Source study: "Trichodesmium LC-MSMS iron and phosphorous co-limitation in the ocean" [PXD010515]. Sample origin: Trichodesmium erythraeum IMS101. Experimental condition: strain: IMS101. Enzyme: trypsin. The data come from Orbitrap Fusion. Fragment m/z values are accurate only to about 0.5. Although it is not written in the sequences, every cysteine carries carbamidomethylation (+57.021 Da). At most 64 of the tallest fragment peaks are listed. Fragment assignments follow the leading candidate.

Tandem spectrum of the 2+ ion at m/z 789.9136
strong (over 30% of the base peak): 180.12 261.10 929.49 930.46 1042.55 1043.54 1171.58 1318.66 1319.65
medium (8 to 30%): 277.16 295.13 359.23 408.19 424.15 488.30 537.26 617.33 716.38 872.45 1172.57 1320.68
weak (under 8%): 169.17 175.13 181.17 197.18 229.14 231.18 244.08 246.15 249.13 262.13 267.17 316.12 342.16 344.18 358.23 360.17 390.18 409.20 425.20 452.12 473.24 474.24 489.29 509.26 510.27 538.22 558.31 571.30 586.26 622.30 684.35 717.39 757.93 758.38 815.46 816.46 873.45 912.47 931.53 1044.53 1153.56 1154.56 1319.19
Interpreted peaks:
y1 +R 175.13
y2 +A 246.15
y3 +I 359.23
y4 +E 488.30
y5 +E 617.33
y6 +V 716.38
y7 +V 815.46
y8 +G 872.45
y9 +G 929.49
y10 +L 1042.55
y11 +E 1171.58
y11++ 586.26
y12 +F 1318.66
b2 +IM[+15.9949] 261.10
b3 +F 408.19
b4 +E 537.26
y2-NH3 229.14
y3-NH3 342.16
y9-NH3 912.47
y11-H2O 1153.56
b2-NH3 244.08
b3-H2O 390.18
a4 509.26
a5 622.30
b3 isotope 409.20
y4 isotope 489.29
b4 isotope 538.22
y6 isotope 717.39
y7 isotope 816.46
y8 isotope 873.45
y9 isotope 930.46
y10 isotope 1043.54
y11 isotope 1172.57
Proposed peptides: {"IM[+15.9949]FELGGVVEEIAR": "99%"}
Formula: C70H115N17O22S; Theoretical neutral mass: 1577.8123 Da; Intensity explained: 70%; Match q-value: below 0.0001; Protein's organism: Trichodesmium erythraeum; Order not fixed by the main ion series: I1-M2